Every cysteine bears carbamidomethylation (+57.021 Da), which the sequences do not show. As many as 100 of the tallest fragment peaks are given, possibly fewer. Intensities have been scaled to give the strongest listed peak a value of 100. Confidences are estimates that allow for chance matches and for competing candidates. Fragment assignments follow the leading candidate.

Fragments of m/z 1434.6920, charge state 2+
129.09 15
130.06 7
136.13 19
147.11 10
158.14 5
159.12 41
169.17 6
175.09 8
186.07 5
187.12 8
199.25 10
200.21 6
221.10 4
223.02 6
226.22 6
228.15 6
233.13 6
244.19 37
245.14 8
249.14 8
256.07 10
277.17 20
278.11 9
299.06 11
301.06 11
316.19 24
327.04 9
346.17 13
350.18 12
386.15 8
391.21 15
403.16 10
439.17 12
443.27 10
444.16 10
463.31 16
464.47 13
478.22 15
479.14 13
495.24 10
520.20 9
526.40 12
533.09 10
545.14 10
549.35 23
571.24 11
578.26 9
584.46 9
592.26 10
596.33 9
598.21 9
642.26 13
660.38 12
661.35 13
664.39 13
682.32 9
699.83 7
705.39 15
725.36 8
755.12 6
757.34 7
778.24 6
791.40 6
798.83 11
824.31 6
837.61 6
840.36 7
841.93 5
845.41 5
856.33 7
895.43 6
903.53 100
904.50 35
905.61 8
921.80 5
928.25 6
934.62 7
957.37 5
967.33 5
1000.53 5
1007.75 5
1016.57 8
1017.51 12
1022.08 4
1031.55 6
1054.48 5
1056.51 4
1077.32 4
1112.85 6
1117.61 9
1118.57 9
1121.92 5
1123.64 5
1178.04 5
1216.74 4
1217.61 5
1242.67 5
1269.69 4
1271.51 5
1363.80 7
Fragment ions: 903.53 [y9], 159.12 [immonium W], 244.19 [y2], 904.50 [y9 isotope], 549.35 [y5], 277.17 [b2], 136.13 [immonium Y], 463.31 [b3], 391.21 [y3], 478.22 [y4], 129.09 [y1-H2O], 705.39 [y7], 661.35 [b5-H2O], 147.11 [y1], 592.26 [b4], 1117.61 [y11], 682.32 [y13++], 249.14 [a2], 1016.57 [y10], 1363.80 [y13], 824.31 [b6-H2O], 226.22 [y2-H2O], 957.37 [b7], 1216.74 [y12]
First choice: LYWESYDTFAGGDFVTLPTGVASFPK 99%
PTMs: none | Monoisotopic mass: 2867.3694 Da | Error: +0.0 ppm | Explained intensity: 42% | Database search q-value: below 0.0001 | Source protein: Epoxide hydrolase (MSMEI_5509, I7GFL3) | Location: 296-321 | Species: Mycolicibacterium smegmatis | Residues whose order the peaks leave open: L1-Y2, S5-D7, T8-D13, P18-T19, G20-V21

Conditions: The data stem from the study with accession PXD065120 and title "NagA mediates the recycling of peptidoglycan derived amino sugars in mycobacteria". organism=Mycolicibacterium smegmatis. The sample: material: whole cells; medium: Middlebrook 7H9; time: mid-exponential phase (OD600 0.8); genotype: nagA deletion mutant. The digesting enzyme was trypsin. The spectra were recorded on Orbitrap Fusion. Fragment m/z values are accurate only to about 0.5.